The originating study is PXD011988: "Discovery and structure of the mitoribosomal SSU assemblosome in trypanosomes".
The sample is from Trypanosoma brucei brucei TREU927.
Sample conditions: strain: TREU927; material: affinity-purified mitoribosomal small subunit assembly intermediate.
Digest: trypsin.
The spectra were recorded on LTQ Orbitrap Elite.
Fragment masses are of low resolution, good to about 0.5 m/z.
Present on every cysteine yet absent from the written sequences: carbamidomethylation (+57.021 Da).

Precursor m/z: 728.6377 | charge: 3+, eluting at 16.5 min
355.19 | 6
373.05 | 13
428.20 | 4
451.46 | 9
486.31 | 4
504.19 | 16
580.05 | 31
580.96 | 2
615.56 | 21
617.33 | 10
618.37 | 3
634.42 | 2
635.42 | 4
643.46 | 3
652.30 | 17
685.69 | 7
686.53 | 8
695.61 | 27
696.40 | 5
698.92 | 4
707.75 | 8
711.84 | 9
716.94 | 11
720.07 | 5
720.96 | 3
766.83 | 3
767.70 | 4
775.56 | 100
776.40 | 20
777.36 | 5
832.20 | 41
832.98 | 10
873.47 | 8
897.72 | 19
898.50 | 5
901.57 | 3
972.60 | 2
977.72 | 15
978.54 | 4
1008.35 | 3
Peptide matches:
- ETCMLCCAPCPSGGGKAEAK, fairly high
Molecular formula: C85H142N26O31S5 | Calculated monoisotopic mass: 2182.8938 Da | Mass error: -1.2 ppm | Explained intensity: 72% | Bonds covered: 8 of 19 | Protein match: RanBP2-type domain-containing protein (36E18.35, Q586P0) | Location: 200-219
Assignments: 373.05 = b3-H2O, 451.46 = y10++, 504.19 = b4-H2O, 580.05 = y12++, 615.56 = y13++, 617.33 = b5-H2O, 618.37 = b5-H2O isotope, 635.42 = b5, 652.30 = y18+++, 686.53 = y14-H2O++, 695.61 = y14++, 775.56 = y15++, 832.20 = y16++, 897.72 = y17++, 901.57 = y10, 977.72 = y18++, 1008.35 = b8-H2O